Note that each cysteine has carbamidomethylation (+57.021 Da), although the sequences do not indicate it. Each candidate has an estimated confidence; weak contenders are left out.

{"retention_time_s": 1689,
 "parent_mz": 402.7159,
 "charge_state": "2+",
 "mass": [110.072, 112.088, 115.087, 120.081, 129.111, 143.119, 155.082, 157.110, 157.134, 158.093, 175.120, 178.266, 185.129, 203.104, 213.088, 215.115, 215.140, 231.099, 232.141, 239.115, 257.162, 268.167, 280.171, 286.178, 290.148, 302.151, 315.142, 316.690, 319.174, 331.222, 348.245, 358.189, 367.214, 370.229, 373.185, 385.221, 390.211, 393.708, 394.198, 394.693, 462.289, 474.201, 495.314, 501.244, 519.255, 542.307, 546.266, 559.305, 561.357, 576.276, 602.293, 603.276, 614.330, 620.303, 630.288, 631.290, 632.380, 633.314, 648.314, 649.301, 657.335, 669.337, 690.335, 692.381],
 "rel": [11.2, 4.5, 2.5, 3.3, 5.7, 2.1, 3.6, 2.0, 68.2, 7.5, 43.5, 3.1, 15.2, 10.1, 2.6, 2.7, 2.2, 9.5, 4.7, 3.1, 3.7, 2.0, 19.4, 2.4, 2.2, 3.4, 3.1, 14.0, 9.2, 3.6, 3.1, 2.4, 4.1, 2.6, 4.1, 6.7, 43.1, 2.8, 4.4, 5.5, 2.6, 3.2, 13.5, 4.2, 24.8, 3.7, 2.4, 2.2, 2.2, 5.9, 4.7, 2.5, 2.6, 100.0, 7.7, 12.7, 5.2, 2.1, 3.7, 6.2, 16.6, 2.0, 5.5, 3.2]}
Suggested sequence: AITEASGR
ID confidence: near certain, 99%
Could also be: none in contention
Mods: none
Molecular formula: C32H57N11O13
Precursor error: +4.4 ppm
Bonds covered: 6 of 7
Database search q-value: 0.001
Source protein: Probable nicotinate-nucleotide pyrophosphorylase [carboxylating] (nadC, Q2JZX3)
Species: Rhizobium etli
Measured neutral mass: 803.417 Da
Order not fixed by the main ion series: A1-I2
Peaks accounted for:
* 620.303 = y6
* 157.134 = a2
* 175.120 = y1
* 390.211 = y4
* 519.255 = y5
* 185.129 = b2
* 203.104 = TE-CO internal
* 231.099 = TE internal
* 319.174 = y3
* 158.093 = y1-NH3
* 602.293 = y6-H2O
* 232.141 = y2
* 112.088 = imm(R-NH3)
* 394.198 = precursor-NH3(2+)
* 501.244 = y5-H2O
* 373.185 = y4-NH3
* 393.708 = precursor-H2O(2+)
* 215.115 = y2-NH3
* 213.088 = TE-H2O internal
* 603.276 = y6-NH3
* 286.178 = b3
* 358.189 = y7-H2O(2+)
* 215.140 = IT internal
* 268.167 = b3-H2O
* 157.110 = y1-H2O

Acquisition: The sample material stems from Rhizobium etli CFN 42. Cells lysed in urea/CHAPS, reduced, alkylated with IAA, ethanol-precipitated, lysines chemically acetylated, trypsin-digested, SDC removed; nano-LC-MS/MS on Orbitrap, MaxQuant label-free identification. Enzyme used for proteolysis: trypsin. Instrument: LTQ; fragmentation: HCD.